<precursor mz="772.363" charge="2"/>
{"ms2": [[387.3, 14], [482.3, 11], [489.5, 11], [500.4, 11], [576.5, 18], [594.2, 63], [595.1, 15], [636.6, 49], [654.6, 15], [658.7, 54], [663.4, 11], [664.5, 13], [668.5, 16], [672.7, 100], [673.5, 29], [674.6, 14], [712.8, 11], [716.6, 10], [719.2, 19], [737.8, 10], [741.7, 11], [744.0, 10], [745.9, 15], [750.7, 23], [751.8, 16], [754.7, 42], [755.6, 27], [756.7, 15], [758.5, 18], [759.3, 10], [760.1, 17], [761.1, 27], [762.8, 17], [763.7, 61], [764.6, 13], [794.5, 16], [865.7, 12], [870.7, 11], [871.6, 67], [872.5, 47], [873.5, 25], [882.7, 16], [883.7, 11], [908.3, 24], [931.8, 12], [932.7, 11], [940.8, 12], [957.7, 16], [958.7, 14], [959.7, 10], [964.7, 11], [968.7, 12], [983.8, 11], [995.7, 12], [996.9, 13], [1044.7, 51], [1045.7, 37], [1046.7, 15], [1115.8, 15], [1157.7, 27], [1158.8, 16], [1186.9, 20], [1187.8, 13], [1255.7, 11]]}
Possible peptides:
- SIWLSYW[Dioxidation]SQADR	90%
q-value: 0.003 | Stretches of unproven order: S1-I2, Q9-R12
Annotated peaks: 387.3 b(3); 489.5 y(4); 500.4 b(4); 576.5 y(5); 672.7 y(10)(2+); 750.7 b(6); 763.7 parent-18(2+); 794.5 y(6); 957.7 y(7); 968.7 b(7); 1044.7 y(8); 1045.7 y(8)+i; 1157.7 y(9); 1158.8 y(9)+i

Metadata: The origin of the sample is Selaginella moellendorffii. Conditions of this sample: run type: fraction series; material: green tissue; extract: native protein extract, size exclusion chromatography; fraction: SEC fraction 12. Enzyme: trypsin. Tandem mass spectra were obtained on Orbitrap Fusion Lumos. The fragment scans are low resolution (about ±0.5 m/z).